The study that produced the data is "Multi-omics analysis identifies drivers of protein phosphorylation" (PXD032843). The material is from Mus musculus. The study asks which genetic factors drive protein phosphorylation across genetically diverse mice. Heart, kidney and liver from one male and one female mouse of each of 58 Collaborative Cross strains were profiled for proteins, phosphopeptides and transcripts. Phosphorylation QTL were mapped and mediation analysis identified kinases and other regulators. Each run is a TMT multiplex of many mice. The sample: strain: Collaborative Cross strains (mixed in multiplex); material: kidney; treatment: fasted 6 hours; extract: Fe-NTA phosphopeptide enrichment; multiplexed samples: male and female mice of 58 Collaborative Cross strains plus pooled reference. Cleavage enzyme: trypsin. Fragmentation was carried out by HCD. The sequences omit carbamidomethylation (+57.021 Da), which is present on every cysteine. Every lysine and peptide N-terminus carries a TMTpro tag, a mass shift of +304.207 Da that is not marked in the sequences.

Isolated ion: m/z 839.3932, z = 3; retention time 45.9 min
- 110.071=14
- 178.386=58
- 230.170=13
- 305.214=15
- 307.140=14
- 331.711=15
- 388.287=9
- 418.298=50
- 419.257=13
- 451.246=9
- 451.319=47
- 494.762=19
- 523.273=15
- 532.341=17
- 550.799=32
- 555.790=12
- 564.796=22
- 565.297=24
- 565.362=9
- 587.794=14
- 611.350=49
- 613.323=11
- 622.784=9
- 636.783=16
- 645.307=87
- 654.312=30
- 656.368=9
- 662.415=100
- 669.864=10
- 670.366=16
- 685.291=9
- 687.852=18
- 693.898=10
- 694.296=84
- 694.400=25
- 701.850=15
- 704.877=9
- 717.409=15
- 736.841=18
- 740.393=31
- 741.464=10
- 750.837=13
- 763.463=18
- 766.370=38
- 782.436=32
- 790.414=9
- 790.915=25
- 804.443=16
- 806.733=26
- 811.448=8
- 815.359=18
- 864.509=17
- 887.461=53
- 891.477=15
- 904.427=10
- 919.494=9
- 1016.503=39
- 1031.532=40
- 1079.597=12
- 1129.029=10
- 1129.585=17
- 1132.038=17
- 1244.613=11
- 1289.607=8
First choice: NIYSHS(+79.97)GEDIEFECK (80%) or NIYS(+79.97)HSGEDIEFECK (15%)
Localization is not certain.
Source protein: Complement factor H-related protein C (Cfhr4, Q0KHD3)
Species: Mus musculus
Precursor neutral mass: 2515.158 Da
Ion assignments, taking the likeliest candidate: imm. H = 110.071; cleaved tag = 305.214; b1 = 419.257; b5-H2O²⁺ = 451.246; y1 = 451.319; b6-H3PO4²⁺ = 494.762; b7-H3PO4²⁺ = 523.273; b2 = 532.341; y6²⁺ = 565.297; b8-H3PO4²⁺ = 587.794; y2 = 611.350; b8²⁺ = 636.783; b9-H3PO4²⁺ = 645.307; b9-H2O²⁺ = 685.291; b9²⁺ = 694.296; b10-H3PO4²⁺ = 701.850; y3 = 740.393; b10²⁺ = 750.837; b11-H3PO4²⁺ = 766.370; b4 = 782.436; precursor-H3PO4³⁺ = 806.733; b11²⁺ = 815.359; y4 = 887.461; b13-H3PO4²⁺ = 904.427; b5 = 919.494; y5 = 1016.503; y6 = 1129.585; y7 = 1244.613; b9-H3PO4 = 1289.607